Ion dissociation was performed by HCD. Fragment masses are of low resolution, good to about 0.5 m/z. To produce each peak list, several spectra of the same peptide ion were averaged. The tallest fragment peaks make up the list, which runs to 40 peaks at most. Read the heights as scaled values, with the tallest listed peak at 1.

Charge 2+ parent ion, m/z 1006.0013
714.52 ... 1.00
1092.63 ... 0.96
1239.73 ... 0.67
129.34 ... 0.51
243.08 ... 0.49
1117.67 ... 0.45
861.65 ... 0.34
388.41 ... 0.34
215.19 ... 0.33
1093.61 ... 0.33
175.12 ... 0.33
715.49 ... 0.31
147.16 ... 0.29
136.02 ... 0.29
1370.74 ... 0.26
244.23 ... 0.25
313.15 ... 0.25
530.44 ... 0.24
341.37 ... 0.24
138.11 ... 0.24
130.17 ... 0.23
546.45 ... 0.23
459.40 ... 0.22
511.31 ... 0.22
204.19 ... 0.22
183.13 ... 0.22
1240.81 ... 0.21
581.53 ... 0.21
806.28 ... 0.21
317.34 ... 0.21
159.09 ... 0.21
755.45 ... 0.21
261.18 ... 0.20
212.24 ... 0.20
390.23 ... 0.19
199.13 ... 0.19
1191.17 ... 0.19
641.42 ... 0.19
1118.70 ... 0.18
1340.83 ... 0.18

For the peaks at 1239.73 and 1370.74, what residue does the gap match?
The gap amounts to 131.01; the matching residue is methionine (M) at residue mass 131.04.

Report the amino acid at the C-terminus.
Residue: lysine (K).

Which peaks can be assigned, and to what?
  714.52 y8+
  1092.63 y12+
  1239.73 y13+
  129.34 y1-H2O+
  243.08 b2+
  861.65 y9+
  388.41 y4+
  215.19 a2+
  1093.61 y12+ M+1
  715.49 y8+ M+1
  147.16 y1+
  1370.74 y14+
  546.45 y6+
  459.40 y5+
  1240.81 y13+ M+1
  317.34 y3+
  755.45 b7-NH3+
  641.42 b6+

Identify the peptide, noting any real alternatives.
IEIGNNMFSGSFPASAAGLK
Reliability: 99%

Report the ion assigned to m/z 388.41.
You are looking at y4+ at m/z 388.41, which corresponds to the last 4 residues (AGLK), charge 1+.